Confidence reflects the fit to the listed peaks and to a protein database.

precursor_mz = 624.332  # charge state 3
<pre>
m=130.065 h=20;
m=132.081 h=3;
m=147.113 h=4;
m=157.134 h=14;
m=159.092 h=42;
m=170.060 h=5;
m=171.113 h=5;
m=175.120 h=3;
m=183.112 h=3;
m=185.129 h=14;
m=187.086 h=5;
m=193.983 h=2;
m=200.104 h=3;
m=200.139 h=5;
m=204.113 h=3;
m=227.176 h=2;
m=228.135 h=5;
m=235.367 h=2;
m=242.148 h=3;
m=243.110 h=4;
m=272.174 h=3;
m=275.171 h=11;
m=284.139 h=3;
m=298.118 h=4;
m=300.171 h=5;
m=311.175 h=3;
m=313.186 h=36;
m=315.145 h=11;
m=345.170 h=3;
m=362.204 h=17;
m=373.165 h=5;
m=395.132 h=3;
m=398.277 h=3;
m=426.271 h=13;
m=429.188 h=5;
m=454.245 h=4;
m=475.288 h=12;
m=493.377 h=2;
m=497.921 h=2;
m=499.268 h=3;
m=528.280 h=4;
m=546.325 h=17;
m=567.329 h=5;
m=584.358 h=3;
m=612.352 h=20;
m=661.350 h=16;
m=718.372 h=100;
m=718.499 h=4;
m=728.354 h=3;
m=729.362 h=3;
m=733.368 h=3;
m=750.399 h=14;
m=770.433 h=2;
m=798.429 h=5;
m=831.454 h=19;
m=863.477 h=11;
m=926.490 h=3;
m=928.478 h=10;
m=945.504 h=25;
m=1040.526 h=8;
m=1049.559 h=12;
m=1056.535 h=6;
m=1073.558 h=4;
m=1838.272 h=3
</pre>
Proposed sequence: LAQLWWQNIGDALSGAK, probability 99%
Mods: none
Molecular formula: C86H131N23O24
Cleavages seen: 14 of 16
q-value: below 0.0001
Protein match: Carbohydrate ABC transporter substrate-binding protein, CUT1 family (Pden_4387, A1BAA7)
Residues: 484-500
Observed mass: 1869.974 Da
Annotation: 147.113: y1, 275.171: y3, 362.204: y4, 475.288: y5, 546.325: y6, 661.350: y7, 718.372: y8, 831.454: y9, 945.504: y10, 1073.558: y11, 185.129: b2, 313.186: b3, 426.271: b4, 612.352: b5, 798.429: b6, 926.490: b7, 1040.526: b8, 200.139: y2-H2O, 928.478: y10-NH3, 1056.535: y11-NH3, 528.280: y11-H2O++, 157.134: a2, 398.277: a4, 584.358: a5, 770.433: a6, 171.113: int. IG, 200.104: int. AQ, 228.135: int. NI, 242.148: int. QL, 243.110: int. QN, 272.174: int. LW-CO, 300.171: int. LW, 315.145: int. WQ, 345.170: int. WW-CO, 373.165: int. WW, 429.188: int. WQN, 499.268: int. AQLW, 159.092: immonium W

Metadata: The sample material stems from Paracoccus denitrificans SD1. Sample conditions: material: cells. Protease for the digest: trypsin. The peptide ions were fragmented by HCD; the mass spectrometer was Orbitrap Exploris 480.